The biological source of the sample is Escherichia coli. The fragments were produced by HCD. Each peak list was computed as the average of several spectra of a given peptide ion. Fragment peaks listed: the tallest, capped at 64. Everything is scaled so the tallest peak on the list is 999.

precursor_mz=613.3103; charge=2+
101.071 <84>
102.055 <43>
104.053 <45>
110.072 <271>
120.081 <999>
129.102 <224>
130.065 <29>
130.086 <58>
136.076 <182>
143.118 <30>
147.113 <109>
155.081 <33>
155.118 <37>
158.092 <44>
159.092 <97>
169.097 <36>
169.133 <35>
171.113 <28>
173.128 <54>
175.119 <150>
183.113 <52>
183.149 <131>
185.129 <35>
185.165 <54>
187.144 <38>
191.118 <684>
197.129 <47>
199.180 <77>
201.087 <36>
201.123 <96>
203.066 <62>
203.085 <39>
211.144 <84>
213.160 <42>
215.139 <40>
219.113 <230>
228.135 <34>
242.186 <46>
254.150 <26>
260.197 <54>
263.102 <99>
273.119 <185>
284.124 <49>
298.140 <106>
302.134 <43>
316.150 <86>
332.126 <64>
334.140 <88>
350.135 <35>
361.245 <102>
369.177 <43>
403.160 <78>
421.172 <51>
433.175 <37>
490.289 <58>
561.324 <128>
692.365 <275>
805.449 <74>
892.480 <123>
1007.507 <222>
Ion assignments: 147.113 (y1), 260.197 (y2), 361.245 (y3), 490.289 (y4), 561.324 (y5), 692.365 (y6), 805.449 (y7), 892.480 (y8), 1007.507 (y9), 219.113 (b2), 334.140 (b3), 421.172 (b4), 129.102 (y1-H2O), 130.086 (y1-NH3), 242.186 (y2-H2O), 403.160 (b4-H2O), 191.118 (a2), 173.128 (internal SI-CO), 183.113 (internal SI-H2O), 187.144 (internal TL-CO), 197.129 (internal TL-H2O), 201.087 (internal AE), 201.123 (internal SI), 203.066 (internal DS), 203.085 (internal MA), 215.139 (internal TL), 263.102 (internal FD), 284.124 (internal AET-H2O), 298.140 (internal DSI-H2O), 302.134 (internal AET), 316.150 (internal DSI), 332.126 (internal MAE), 350.135 (internal FDS), 433.175 (internal MAET), 102.055 (Imm-E), 104.053 (Imm-M), 120.081 (Imm-F)
Top hit: AFDSIMAETLK
Chance of being right: 99%
PTMs: none
Formula: C54H88N12O18S
Theoretical neutral mass: 1224.6060 Da
Intensity explained: 73%